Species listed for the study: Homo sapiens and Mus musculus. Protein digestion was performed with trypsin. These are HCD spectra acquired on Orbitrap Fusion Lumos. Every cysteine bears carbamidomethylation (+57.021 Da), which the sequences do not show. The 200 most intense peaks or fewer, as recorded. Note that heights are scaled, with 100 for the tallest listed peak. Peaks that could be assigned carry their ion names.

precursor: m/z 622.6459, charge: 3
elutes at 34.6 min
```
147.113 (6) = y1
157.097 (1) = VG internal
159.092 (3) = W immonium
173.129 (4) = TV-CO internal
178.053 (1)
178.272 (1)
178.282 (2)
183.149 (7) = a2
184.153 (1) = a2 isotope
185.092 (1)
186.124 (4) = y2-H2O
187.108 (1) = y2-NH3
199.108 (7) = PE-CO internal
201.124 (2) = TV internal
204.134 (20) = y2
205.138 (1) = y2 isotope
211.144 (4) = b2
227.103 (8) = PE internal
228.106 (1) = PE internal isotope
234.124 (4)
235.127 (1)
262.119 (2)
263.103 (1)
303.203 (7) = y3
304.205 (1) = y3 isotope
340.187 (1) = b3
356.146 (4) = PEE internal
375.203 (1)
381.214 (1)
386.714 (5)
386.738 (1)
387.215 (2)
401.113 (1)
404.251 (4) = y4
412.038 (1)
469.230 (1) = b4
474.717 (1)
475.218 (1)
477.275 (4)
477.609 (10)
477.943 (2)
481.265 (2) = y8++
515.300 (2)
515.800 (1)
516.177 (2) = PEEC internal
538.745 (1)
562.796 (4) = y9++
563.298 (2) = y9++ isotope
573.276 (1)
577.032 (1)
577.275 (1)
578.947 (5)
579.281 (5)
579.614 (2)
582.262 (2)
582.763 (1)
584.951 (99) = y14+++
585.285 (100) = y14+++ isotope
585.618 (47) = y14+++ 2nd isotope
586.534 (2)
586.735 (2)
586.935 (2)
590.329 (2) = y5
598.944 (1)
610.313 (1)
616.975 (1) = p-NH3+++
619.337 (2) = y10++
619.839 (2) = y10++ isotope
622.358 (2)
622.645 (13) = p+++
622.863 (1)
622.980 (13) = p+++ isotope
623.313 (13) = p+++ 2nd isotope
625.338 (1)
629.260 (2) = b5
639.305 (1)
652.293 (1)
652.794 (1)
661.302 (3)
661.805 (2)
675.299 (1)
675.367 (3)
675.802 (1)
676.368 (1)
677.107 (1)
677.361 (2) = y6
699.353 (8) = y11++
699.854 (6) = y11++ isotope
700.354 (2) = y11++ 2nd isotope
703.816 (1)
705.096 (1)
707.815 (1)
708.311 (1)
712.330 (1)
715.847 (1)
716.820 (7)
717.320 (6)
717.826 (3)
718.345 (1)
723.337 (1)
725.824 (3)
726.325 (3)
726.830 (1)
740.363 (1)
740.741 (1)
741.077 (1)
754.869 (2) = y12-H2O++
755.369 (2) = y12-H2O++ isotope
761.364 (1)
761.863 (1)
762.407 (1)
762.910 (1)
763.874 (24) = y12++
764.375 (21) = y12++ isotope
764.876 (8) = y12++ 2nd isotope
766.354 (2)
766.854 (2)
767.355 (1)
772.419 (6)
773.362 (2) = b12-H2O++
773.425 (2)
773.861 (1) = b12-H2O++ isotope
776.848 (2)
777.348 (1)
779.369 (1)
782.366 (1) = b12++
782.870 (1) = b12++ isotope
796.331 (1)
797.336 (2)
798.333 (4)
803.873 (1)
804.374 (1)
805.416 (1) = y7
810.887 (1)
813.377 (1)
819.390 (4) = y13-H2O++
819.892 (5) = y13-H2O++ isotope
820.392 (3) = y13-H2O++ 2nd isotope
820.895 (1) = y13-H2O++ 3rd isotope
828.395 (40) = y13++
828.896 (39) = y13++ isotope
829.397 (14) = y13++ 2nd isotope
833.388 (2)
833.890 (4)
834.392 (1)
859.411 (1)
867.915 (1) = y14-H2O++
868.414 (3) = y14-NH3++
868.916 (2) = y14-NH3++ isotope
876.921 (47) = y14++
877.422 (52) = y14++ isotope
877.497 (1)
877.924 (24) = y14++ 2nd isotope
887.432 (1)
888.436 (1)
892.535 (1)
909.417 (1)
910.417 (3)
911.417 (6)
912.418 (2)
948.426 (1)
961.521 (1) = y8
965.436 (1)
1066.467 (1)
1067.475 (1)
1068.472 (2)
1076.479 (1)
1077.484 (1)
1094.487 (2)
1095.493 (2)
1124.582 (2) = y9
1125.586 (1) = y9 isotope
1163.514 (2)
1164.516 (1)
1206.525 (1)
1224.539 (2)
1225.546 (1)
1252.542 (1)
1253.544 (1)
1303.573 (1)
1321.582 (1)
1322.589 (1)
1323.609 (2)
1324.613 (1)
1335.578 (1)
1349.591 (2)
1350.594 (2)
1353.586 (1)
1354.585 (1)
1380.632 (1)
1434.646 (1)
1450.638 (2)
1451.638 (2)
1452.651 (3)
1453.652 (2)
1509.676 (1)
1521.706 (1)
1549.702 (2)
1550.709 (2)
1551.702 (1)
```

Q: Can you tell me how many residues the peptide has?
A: The peptide has 15 residues.

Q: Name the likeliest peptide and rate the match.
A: LPEECIYRQSWTVGK
Est. probability: 99%
Not ruled out: nothing close